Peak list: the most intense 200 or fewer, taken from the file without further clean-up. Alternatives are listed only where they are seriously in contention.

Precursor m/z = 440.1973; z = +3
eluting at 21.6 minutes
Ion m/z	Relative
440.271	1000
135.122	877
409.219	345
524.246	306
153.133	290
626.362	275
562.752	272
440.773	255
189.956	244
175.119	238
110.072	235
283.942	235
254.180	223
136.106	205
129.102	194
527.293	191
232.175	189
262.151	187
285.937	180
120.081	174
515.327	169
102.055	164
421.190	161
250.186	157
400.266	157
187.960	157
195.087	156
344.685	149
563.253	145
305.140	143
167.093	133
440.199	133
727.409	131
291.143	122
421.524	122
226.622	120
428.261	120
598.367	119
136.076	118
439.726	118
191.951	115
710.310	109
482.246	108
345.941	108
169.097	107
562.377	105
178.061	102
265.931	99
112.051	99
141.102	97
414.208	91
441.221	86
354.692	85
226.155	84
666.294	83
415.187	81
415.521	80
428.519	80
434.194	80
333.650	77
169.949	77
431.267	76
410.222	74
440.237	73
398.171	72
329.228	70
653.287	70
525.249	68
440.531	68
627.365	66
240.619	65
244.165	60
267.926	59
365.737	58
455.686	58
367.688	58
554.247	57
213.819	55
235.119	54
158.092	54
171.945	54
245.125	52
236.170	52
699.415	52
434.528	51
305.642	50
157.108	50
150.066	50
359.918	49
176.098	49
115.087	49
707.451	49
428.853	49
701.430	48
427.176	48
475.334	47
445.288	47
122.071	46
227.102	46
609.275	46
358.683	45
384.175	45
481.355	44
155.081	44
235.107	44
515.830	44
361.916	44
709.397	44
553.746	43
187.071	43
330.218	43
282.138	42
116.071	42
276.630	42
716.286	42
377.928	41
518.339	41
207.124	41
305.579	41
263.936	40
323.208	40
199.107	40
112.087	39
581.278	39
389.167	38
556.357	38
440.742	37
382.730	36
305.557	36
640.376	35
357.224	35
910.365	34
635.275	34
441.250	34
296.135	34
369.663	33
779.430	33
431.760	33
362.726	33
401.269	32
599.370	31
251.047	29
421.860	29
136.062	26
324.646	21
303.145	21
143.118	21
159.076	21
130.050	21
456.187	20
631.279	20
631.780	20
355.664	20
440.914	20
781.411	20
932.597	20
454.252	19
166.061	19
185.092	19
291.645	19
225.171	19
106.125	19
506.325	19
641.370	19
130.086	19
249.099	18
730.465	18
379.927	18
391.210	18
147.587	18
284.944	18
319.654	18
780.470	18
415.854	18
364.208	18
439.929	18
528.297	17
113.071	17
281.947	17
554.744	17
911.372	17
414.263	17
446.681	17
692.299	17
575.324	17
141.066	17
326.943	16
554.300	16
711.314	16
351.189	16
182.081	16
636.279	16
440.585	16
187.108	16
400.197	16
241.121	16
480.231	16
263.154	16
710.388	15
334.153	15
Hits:
#1 GHREEGEDFSR, 0.99
Mods: none
Molecular formula: C53H79N19O21
Calculated monoisotopic mass: 1317.5698 Da
Precursor error: +0.2 ppm
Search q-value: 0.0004
From protein: Histidine rich calcium binding protein (Hrc, G5E8J6)
Peak annotations:
- immonium E, 102.055
- immonium H, 110.072
- immonium R-NH3, 112.087
- immonium F, 120.081
- y1-H2O, 157.108
- y1-NH3, 158.092
- a2, 167.093
- y1, 175.119
- b3++, 176.098
- b2, 195.087
- b4++, 240.619
- b4++ M+1, 241.121
- y2-NH3, 245.125
- y2, 262.151
- y2 M+1, 263.154
- b5-H2O++, 296.135
- b5++, 305.140
- b5++ M+1, 305.642
- b6-H2O++, 324.646
- b6++, 333.650
- b6++ M+1, 334.153
- b3, 351.189
- b7-H2O++, 389.167
- y3-H2O, 391.210
- b7++, 398.171
- y3, 409.219
- y3 M+1, 410.222
- y10+++, 421.190
- y10+++ M+1, 421.524
- y10+++ M+2, 421.860
- precursor-H2O+++, 434.194
- precursor-H2O+++ M+1, 434.528
- precursor+++, 440.199
- precursor+++ M+1, 440.531
- b8-H2O++, 446.681
- b8++, 455.686
- b8++ M+1, 456.187
- b4, 480.231
- y4, 524.246
- y4 M+1, 525.249
- y9-H2O++, 553.746
- y9-H2O++ M+1, 554.247
- y9-H2O++ M+2, 554.744
- y9++, 562.752
- y9++ M+1, 563.253
- a5, 581.278
- b5, 609.275
- y10++, 631.279
- y10++ M+1, 631.780
- y5-H2O, 635.275
- y5-H2O M+1, 636.279
- y5, 653.287
- b6, 666.294
- y6-H2O, 692.299
- y6, 710.310
- y6 M+1, 711.314
- b8, 910.365
- b8 M+1, 911.372

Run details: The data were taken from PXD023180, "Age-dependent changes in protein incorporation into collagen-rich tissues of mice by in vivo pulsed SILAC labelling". Material from Mus musculus was analysed. Sample details: treatment: pulsed SILAC heavy lysine diet. Enzyme: trypsin. The data were collected using HCD fragmentation.